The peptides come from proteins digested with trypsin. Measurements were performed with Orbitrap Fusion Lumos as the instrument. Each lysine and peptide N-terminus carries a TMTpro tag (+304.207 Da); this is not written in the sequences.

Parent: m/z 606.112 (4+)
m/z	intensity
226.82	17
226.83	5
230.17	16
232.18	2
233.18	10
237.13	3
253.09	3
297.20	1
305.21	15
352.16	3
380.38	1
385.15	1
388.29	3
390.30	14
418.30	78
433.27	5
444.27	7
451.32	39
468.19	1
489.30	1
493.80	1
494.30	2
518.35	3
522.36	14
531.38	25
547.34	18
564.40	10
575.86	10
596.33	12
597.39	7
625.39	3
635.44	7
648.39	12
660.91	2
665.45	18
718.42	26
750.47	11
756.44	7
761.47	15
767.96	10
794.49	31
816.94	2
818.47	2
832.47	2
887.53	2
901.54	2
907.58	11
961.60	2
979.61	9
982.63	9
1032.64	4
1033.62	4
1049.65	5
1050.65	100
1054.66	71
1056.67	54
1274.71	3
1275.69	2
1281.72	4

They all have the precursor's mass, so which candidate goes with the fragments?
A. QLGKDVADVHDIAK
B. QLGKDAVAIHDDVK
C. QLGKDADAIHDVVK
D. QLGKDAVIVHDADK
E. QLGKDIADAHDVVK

QLGKDVADVHDIAK, labeled A.

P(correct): 99%
Matched peaks: 305.21 is intact tag, 352.16 is int DVH, 433.27 is b1, 444.27 is y5++, 451.32 is y1, 493.80 is y6++, 518.35 is b4++, 522.36 is y2, 575.86 is b5++, 596.33 is b11+++, 625.39 is b6++, 635.44 is y3, 660.91 is b7++, 718.42 is b8++, 750.47 is y4, 767.96 is b9++, 887.53 is y5